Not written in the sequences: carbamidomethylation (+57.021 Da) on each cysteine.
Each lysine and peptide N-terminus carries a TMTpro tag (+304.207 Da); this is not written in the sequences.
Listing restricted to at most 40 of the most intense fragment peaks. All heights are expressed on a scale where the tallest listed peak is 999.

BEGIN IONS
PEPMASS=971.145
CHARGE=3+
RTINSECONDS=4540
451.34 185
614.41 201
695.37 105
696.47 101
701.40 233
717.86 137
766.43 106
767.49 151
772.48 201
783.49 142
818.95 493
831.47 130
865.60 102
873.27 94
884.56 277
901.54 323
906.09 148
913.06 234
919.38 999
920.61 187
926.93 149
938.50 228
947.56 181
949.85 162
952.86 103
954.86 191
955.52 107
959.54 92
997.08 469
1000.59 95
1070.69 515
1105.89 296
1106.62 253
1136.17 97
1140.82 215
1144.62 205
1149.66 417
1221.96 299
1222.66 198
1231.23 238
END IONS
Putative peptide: ASSHSTDLMEAMAMGSVEASYK
Assignment confidence: 0.99
Modified residues: only the fixed ones | Molecular formula: C110[13C]14H201N27[15N]4O42S3 | Bond coverage: 11 of 21 | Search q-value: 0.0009 | Residues the ladder does not order: A1-A11
Annotated peaks:
451.34	y1
614.41	y2
701.40	y3
717.86	b11(2+)
772.48	y4
783.49	b12(2+)
818.95	b13(2+)
884.56	b14(2+)
901.54	y5
913.06	b15(2+)
947.56	b16-18(2+)
997.08	b17-18(2+)
1000.59	y6
1070.69	b18(2+)
1105.89	b19(2+)
1144.62	y8
1149.66	b20(2+)
1231.23	b21(2+)

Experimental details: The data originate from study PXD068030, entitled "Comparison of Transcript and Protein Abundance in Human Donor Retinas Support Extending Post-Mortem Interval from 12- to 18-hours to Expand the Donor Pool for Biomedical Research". organism=Homo sapiens. The sample: material: retina (macular punch inferior to fovea); mixed in multiplex: post-mortem interval 12 h and 18 h, 7 donors; fraction: high pH fraction 27% acetonitrile. Proteins were cut into peptides with trypsin. Fragmentation: CID; instrument: Orbitrap Eclipse. The fragment scans are low resolution (about ±0.5 m/z).